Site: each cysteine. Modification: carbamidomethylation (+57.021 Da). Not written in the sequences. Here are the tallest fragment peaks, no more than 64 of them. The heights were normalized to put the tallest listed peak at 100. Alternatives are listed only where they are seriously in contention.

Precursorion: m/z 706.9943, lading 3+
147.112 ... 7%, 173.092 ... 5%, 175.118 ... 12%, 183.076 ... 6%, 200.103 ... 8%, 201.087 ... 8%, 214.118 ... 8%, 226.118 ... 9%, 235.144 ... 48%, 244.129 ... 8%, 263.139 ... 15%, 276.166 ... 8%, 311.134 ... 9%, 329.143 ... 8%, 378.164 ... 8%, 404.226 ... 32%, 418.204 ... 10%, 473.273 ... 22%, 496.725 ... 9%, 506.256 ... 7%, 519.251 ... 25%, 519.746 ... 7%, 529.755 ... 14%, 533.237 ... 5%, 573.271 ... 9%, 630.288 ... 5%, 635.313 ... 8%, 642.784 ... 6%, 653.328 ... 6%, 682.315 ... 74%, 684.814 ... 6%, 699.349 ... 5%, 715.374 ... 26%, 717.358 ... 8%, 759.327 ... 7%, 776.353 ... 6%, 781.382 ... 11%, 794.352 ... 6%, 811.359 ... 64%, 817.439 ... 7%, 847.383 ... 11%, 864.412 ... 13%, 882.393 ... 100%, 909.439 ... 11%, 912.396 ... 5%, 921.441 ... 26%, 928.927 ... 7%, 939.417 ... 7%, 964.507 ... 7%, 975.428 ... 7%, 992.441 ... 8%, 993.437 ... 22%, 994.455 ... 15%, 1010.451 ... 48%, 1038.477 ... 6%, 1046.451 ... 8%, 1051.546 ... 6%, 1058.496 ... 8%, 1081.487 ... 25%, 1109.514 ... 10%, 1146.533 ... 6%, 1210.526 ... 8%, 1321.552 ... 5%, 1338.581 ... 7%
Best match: VYDKFQQEAQAEYDQTR
Confidence in the match: 0.99
Molecular formula: C92H135N25O33
Calculated monoisotopic mass: 2117.9654 Da
Precursor error: -2.0 ppm
Cleavages seen: 15 of 16
Source protein: Peptide chain release factor 1 (prfA, A0ABM5M258)
Position in protein: 276-292
Species: Bacillus atrophaeus
Order not shown by the fragments: V1-Y2
Peak labels: {"y7+": 882.393, "y5+": 682.315, "y6+": 811.359, "y8+": 1010.451, "a2+": 235.144, "y3+": 404.226, "y4+": 519.251, "y9+": 1081.487, "y8-NH3+": 993.437, "b2+": 263.139, "y1+": 175.118, "b7+": 909.439, "b6+": 781.382, "b9+": 1109.514, "y8-H2O++": 496.725, "int QEA-H2O": 311.134, "int AQ": 200.103, "y10+": 1210.526, "y8-H2O+": 992.441, "int DK": 244.129, "int QEA": 329.143, "b3+": 378.164, "y2+": 276.166, "b5-H2O+": 635.313, "int EA": 201.087, "y15++": 928.927, "b4+": 506.256, "y11+": 1338.581, "b8++": 519.746, "int EA-H2O": 183.076, "b5+": 653.328, "b8+": 1038.477, "int FQQE": 533.237, "y11-NH3+": 1321.552, "int EA-CO": 173.092}

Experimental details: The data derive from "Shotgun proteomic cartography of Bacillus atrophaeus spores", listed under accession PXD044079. Taxonomy: Bacillus atrophaeus ATCC 9372. Digestion protease: trypsin. Instrument = Q Exactive HF.